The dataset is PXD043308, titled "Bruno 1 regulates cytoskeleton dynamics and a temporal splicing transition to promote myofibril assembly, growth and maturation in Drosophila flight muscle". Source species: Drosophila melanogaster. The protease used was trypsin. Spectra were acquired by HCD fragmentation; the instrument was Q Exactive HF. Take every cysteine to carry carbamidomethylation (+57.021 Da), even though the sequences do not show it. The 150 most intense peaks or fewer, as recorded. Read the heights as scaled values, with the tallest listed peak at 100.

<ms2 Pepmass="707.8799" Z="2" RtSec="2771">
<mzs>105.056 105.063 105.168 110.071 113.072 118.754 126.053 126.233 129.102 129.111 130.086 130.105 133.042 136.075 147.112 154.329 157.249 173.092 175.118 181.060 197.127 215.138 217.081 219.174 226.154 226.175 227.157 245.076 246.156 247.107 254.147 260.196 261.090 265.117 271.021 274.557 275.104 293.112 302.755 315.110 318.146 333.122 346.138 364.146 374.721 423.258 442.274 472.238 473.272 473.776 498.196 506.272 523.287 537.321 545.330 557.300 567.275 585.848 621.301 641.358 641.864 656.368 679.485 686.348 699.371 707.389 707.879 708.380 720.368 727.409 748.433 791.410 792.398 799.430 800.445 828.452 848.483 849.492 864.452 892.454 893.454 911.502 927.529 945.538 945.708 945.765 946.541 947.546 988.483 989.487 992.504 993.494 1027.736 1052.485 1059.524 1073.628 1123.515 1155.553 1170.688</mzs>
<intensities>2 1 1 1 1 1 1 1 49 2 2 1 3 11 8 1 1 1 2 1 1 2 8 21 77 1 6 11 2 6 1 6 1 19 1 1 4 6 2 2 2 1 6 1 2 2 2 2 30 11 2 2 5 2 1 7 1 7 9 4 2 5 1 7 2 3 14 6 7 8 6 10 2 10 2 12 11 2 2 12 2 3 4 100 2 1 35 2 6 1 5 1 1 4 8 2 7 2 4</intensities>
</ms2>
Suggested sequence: DEPKPPSIQYIK
How sure: 0.99
PTMs: none; Theoretical neutral mass: 1413.7504 Da; Cleavages seen: 8 of 11; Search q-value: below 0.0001; Protein match: Stretchin-Mlck, isoform R (Strn-Mlck, A1ZA73); Position in protein: 550-561; Organism: Drosophila melanogaster; Neutral mass: 1413.745 Da; Residues the ladder does not order: D1-E2, P6-I8
Peak annotations: 129.10 is y1-H2O, 130.09 is y1-NH3, 130.11 is y1-H2O iso1, 136.08 is immonium Y, 147.11 is y1, 217.08 is a2, 245.08 is b2, 260.20 is y2, 423.26 is y3, 473.27 is y8++, 473.78 is y8++ iso1, 523.29 is int. PPSIQ, 537.32 is y9++, 567.28 is b5, 585.85 is y10++, 641.36 is y11-H2O++, 641.86 is y11-H2O++ iso1, 686.35 is int. PPSIQY, 699.37 is precursor-NH3++, 707.88 is precursor++, 708.38 is precursor++ iso1, 848.48 is y7, 849.49 is y7 iso1, 864.45 is b8, 927.53 is y8-H2O, 945.54 is y8, 946.54 is y8 iso1, 947.55 is y8 iso2, 992.50 is b9, 1073.63 is y9, 1155.55 is b10, 1170.69 is y10
Likely also present: EYACTAVDM[Oxidation]IAR (2+), giving 175.12 is y1, 246.16 is y2, 293.11 is b2, 364.15 is b3, 506.27 is y4, 621.30 is y5, 720.37 is y6, 791.41 is y7, 892.45 is y8, 1052.49 is y9, 1123.52 is y10